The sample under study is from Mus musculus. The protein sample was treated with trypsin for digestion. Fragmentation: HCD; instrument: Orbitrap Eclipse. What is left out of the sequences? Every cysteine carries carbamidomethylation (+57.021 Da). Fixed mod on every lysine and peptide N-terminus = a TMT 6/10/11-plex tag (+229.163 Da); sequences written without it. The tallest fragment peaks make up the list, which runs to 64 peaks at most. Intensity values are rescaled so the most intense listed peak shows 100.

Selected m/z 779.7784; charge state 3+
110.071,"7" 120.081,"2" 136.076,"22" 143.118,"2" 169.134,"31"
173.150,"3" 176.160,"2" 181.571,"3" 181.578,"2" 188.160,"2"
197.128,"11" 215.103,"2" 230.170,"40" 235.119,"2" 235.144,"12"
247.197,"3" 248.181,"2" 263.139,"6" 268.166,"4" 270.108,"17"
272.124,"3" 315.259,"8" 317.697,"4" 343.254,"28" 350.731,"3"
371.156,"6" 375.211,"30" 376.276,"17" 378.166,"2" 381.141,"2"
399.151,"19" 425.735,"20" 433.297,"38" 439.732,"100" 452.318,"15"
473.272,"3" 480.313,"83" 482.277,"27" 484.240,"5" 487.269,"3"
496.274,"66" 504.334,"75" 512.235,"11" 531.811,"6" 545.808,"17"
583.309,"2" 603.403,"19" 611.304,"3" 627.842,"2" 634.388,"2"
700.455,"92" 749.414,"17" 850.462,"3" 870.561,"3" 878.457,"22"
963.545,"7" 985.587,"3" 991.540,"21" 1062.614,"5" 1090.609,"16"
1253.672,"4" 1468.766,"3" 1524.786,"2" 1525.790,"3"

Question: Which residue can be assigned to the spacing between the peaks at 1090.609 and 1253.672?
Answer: The spacing comes out at 163.063. That corresponds to tyrosine (Y), residue mass 163.063.

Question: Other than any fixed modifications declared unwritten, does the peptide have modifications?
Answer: Negative.

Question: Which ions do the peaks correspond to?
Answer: 376.276 y1 +K | 433.297 y2 +G | 504.334 y3 +A | 603.403 y4 +V | 700.455 y5 +P | 350.731 y5++ | 870.561 y7 +GI | 985.587 y8 +D | 343.254 b1 +L | 480.313 b2 +H | 634.388 b4 +PG | 317.697 b4++ | 749.414 b5 +D | 375.211 b5++ | 878.457 b6 +E | 439.732 b6++ | 991.540 b7 +L | 496.274 b7++ | 1090.609 b8 +V | 545.808 b8++ | 1253.672 b9 +Y | 1524.786 b12 +VDG | 487.269 b7-H2O++ | 315.259 a1 | 452.318 a2 | 850.462 a6 | 963.545 a7 | 1062.614 a8 | 169.134 int. PV-CO | 197.128 int. PV | 215.103 int. VD | 235.119 int. HP | 235.144 int. VY-CO | 263.139 int. VY | 268.166 int. GIP | 270.108 int. PGD | 272.124 int. VDG | 378.166 int. YVD | 399.151 int. PGDE | 512.235 int. PGDEL | 611.304 int. PGDELV | 110.071 imm H | 136.076 imm Y | 230.170 tag ion | 1525.790 b12 13C

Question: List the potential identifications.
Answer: LHPGDELVYVDGIPVAGK, confident

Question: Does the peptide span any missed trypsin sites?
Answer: The peptide contains none.